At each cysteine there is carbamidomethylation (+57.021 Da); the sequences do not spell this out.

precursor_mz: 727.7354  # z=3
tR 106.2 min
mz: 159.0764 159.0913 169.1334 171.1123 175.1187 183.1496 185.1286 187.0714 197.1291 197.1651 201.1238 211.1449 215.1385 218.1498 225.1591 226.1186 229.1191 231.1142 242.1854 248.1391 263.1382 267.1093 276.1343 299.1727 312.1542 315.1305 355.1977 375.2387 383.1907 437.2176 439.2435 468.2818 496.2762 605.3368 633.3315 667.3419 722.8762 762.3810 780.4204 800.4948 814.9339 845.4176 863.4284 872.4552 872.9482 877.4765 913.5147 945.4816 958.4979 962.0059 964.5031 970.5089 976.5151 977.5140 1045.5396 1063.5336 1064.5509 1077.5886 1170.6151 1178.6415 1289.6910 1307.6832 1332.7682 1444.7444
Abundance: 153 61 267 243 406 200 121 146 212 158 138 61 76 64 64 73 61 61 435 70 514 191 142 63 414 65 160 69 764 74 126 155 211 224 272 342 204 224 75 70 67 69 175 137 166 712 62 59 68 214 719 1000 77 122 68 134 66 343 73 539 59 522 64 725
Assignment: LKPVDAIHETLSPIYETVR
Confidence in the match: high
Alternative assignments: nothing close
Mods: none
Matched intensity: 72%
Bonds covered: 13 of 18
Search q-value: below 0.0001
Source protein: Uroporphyrinogen decarboxylase (hemE, Q5LMB5)
Residues: 109-127
Organism: Ruegeria pomeroyi
Observed mass: 2180.184 Da
Order not shown by the fragments: L1-K2, P3-V4, A6-I7, Y15-E16, T17-V18
Annotation: 175.1187 = y1, 375.2387 = y3, 667.3419 = y5, 780.4204 = y6, 877.4765 = y7, 439.2435 = y7++, 964.5031 = y8, 1077.5886 = y9, 1178.6415 = y10, 1307.6832 = y11, 1444.7444 = y12, 722.8762 = y12++, 814.9339 = y14++, 872.4552 = y15++, 970.5089 = y17++, 242.1854 = b2, 1289.6910 = y11-H2O, 962.0059 = y17-NH3++, 225.1591 = b2-NH3, 211.1449 = b4-NH3++, 159.0764 = internal DA-CO, 169.1334 = internal PV-CO, 185.1286 = internal AI, 187.0714 = internal DA, 197.1291 = internal PV, 201.1238 = internal LS, 215.1385 = internal TL, 267.1093 = internal HE, 312.1542 = internal PVD, 383.1907 = internal PVDA, 496.2762 = internal PVDAI, 633.3315 = internal PVDAIH

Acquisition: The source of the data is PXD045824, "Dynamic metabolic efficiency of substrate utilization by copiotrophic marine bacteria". Organisms in this study: Alteromonas macleodii and Ruegeria pomeroyi DSS-3. Recorded for this sample: strain: DSS-3; material: cells; medium: acetate. Digestion enzyme: trypsin. The experiment used Orbitrap Fusion as its mass spectrometer.